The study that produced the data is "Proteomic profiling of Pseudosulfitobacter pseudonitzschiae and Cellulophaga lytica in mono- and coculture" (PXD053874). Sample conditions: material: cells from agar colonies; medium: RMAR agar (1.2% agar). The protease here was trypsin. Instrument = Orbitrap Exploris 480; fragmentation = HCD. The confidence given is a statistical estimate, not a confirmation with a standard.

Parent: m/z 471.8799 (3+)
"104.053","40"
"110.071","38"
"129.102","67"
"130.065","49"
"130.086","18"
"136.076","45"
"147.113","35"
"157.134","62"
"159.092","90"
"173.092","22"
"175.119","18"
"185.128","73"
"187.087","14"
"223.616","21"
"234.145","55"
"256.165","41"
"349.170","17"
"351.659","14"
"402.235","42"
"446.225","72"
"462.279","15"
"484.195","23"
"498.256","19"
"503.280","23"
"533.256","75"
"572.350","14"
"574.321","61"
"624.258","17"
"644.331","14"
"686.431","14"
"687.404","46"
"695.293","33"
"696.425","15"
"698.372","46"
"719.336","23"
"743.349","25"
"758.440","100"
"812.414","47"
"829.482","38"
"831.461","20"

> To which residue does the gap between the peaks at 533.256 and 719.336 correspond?
The interval measures 186.080 and matches tryptophan (W), residue mass 186.079.

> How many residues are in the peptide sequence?
Number of residues: 13.

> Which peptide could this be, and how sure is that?
NPHSMGAWSPDSK
Confidence: 99%

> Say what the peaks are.
ion	m/z
imm M	104.053
imm H	110.071
y1-H2O	129.102
y1-NH3	130.086
y1	147.113
imm W	159.092
y4^2	223.616
y2	234.145
y3	349.170
y6-NH3^2	351.659
y4	446.225
y5	533.256
b6	624.258
b7	695.293
y6	719.336